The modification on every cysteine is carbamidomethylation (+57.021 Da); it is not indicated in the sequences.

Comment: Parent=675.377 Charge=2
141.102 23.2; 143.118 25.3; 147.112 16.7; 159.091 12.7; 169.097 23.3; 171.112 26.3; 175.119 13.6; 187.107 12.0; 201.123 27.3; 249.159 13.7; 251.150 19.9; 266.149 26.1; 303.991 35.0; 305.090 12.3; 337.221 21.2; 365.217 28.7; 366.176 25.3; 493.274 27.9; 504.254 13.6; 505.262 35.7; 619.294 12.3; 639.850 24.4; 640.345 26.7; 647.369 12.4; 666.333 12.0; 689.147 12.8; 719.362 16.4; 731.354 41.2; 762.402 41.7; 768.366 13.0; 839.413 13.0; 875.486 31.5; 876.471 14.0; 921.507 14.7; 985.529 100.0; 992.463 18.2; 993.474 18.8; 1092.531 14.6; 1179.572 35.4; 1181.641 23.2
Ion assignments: 985.529 is y10 | 365.217 is b4 | 201.123 is y2-NH3 | 266.149 is b3 | 639.850 is y13++ | 169.097 is b2 | 141.102 is a2 | 1181.641 is y12 | 337.221 is a4 | 147.112 is y1
Ranked matches:
- APPVPPTSASLNAK | 90%
Intensity explained: 34% | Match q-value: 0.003 | Measured neutral mass: 1348.739 Da
Looks chimeric with: VASGCLDINSSVK, 2+, precursor 675.34. Ions: 171.112 is b2 | 647.369 is y6 | 762.402 is y7 | 875.486 is y8 | 1092.531 is y10

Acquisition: Sample: Bos taurus. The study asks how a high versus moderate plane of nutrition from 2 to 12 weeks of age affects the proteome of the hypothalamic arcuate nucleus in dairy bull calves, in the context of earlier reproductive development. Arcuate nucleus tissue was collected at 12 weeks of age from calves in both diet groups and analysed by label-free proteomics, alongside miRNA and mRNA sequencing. Recorded for this sample: material: hypothalamic arcuate nucleus. Enzyme: trypsin. MS instrument: Q Exactive HF | fragmentation: HCD.